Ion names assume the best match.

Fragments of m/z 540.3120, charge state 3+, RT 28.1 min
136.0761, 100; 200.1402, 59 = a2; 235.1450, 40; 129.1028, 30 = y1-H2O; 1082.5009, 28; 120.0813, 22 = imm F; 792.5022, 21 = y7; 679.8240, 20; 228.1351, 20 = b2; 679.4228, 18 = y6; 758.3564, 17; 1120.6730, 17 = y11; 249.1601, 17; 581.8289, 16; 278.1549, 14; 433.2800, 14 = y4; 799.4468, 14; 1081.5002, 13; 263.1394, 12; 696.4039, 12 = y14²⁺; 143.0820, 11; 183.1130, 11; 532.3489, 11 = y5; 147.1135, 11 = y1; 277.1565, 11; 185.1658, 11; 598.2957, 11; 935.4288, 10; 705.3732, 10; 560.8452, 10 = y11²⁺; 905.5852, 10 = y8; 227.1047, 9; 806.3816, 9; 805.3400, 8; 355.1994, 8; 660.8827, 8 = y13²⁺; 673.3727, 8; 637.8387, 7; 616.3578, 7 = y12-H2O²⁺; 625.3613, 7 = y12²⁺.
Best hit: NLAAEGGTILFVGTKK (prob. 99%)
Mods: none; Precursor mass error: +3.2 ppm; Share of listed intensity explained: 40%; Cleavages seen: 10 of 15; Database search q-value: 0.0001; Measured neutral mass: 1617.914 Da; Order not fixed by the main ion series: N1-L2, G6-T8, G13-K15

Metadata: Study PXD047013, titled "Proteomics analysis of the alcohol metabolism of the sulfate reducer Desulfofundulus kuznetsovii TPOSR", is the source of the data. Sample source (organism): Desulfofundulus sp. TPOSR. The sample: strain: TPOSR (DSM 110707); genome: GCF_011393055.1; material: cells; treatment: lactate (20 mM) as electron donor; time: mid-exponential phase. Digestion: trypsin. Spectra were recorded on Orbitrap Exploris 480 using HCD fragmentation.